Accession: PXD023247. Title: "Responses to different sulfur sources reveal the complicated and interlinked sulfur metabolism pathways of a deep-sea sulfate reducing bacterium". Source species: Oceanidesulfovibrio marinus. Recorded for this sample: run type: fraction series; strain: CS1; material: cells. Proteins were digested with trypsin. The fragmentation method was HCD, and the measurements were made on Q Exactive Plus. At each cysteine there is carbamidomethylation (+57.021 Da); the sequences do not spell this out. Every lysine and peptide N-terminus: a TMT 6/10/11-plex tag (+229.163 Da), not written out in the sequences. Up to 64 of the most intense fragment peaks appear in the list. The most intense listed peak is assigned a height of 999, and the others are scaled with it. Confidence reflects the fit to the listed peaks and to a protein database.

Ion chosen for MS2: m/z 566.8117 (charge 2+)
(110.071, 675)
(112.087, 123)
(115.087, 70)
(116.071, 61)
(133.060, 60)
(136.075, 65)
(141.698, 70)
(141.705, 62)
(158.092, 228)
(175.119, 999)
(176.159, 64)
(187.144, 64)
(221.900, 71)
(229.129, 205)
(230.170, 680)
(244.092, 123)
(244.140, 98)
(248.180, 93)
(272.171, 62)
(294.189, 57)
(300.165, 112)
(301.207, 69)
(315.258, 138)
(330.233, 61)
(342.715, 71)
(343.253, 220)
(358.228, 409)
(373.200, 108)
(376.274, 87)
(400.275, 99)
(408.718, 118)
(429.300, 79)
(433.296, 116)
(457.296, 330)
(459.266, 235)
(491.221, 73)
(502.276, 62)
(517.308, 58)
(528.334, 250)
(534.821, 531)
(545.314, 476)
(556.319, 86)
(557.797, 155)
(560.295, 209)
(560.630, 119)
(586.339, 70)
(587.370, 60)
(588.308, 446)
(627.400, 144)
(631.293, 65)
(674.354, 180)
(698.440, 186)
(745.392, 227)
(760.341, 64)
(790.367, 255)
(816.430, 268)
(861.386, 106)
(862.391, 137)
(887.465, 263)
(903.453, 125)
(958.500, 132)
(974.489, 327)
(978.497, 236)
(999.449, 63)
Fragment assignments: 175.12 y1 +R, 459.27 y5, 588.31 y6 +E, 790.37 y8 +SD, 343.25 b1 +L, 545.31 b3 +SD, 674.35 b4 +E, 745.39 b5 +A, 816.43 b6 +A, 887.47 b7 +A, 958.50 b8 +A, 158.09 y1-NH3, 229.13 y2-NH3, 300.17 y3-NH3, 315.26 a1, 112.09 imm. R-NH3, 230.17 whole tag
ID: LSDEAAAAR (prob. 99%)
Mass error: +0.1 ppm; Explained intensity: 45%; Backbone bonds with an ion: 7 of 8; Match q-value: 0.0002; Measured neutral mass: 1131.609 Da